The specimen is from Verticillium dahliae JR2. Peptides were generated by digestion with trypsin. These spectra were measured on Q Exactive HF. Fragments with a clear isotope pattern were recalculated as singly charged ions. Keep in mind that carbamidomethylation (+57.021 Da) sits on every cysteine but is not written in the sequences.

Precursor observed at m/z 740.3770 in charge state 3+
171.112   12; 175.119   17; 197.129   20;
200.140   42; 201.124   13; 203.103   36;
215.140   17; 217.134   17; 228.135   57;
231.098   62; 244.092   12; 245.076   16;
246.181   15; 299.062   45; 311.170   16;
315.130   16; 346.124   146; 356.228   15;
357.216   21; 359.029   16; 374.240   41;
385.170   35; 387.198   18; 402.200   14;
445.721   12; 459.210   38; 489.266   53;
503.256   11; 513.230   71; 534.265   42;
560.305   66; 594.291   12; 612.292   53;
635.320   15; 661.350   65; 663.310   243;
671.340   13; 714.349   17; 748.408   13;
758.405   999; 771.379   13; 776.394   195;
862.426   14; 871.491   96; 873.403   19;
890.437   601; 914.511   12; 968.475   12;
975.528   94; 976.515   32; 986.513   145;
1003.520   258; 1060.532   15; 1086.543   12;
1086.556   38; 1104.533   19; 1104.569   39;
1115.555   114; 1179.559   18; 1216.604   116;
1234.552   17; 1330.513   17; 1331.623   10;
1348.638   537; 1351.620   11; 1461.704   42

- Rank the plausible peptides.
  RTEFELNITEDLPTADQVK 99%

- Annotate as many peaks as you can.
  - y2+, 246.18
- y3+, 374.24
- y4+, 489.27
- y5+, 560.31
- y6+, 661.35
- y7+, 758.41
- y8+, 871.49
- y9+, 986.51
- y10+, 1115.56
- y11+, 1216.60
- b3+, 387.20
- b4+, 534.27
- b5+, 663.31
- b6+, 776.39
- b7+, 890.44
- b7++, 445.72
- b8+, 1003.52
- b9+, 1104.57
- b11+, 1348.64
- y3-H2O+, 356.23
- y3-NH3+, 357.22
- b7-NH3+, 873.40
- b9-H2O+, 1086.56
- b13-NH3++, 771.38
- a8+, 975.53
- int(IT-H2O), 197.13
- int(LN-CO), 200.14
- int(TE-CO), 203.10
- int(IT), 215.14
- int(LN), 228.14
- int(TE), 231.10
- int(DQ), 244.09
- int(ED), 245.08
- int(ADQ), 315.13
- int(TED), 346.12
- int(PTAD), 385.17
- int(ITED), 459.21
- int(PTADQ), 513.23

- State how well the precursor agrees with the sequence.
  The theoretical value, m/z 740.3779, yields a relative error of -1.2 ppm.

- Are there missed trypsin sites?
  The number of missed sites is 1: after R1.